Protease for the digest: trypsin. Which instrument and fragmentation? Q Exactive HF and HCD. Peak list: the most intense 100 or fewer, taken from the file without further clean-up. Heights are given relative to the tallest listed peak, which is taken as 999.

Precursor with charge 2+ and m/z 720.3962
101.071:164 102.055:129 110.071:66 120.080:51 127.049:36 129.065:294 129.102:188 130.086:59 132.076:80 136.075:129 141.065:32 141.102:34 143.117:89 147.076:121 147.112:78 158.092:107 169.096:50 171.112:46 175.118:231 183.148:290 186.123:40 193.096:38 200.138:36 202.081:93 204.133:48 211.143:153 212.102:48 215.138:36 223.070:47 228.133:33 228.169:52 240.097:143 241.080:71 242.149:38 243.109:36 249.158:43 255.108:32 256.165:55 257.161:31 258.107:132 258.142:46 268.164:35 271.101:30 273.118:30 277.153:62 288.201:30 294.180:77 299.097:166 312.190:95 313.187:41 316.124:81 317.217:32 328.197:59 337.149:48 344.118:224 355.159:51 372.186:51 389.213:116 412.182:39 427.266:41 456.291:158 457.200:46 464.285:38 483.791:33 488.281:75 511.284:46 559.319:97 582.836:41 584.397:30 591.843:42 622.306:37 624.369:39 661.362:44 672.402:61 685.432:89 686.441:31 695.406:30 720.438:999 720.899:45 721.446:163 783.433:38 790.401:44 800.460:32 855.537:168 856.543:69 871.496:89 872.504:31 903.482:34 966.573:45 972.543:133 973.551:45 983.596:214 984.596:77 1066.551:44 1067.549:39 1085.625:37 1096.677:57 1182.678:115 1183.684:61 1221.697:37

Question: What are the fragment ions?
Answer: 147.112 = y(1) +K; 389.213 = y(3) +NQ; 488.281 = y(4) +V; 559.319 = y(5) +A; 672.402 = y(6) +L; 800.460 = y(7) +Q; 871.496 = y(8) +A; 972.543 = y(9) +T; 1085.625 = y(10) +L; 1182.678 = y(11) +P; 591.843 = y(11)++; 258.107 = b(2) +EQ; 355.159 = b(3) +P; 129.102 = y(1)-H2O; 130.086 = y(1)-NH3; 257.161 = y(2)-H2O; 258.142 = y(2)-NH3; 372.186 = y(3)-NH3; 783.433 = y(7)-NH3; 582.836 = y(11)-H2O++; 240.097 = b(2)-H2O; 241.080 = b(2)-NH3; 337.149 = b(3)-H2O; 102.055 = a(1); 294.180 = int(PLT-H2O); 312.190 = int(PLT); 313.187 = int(AQL); 511.284 = int(PLTAQ); 624.369 = int(PLTAQL); 101.071 = imm Q; 872.504 = y(8) isotope; 973.551 = y(9) isotope; 1183.684 = y(11) isotope

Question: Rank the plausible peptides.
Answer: EQPLTAQLAVNQK, confident

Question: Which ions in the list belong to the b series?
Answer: b2 and b3.

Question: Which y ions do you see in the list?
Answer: y1, y3, y4, y5, y6, y7, y8, y9, y10 and y11.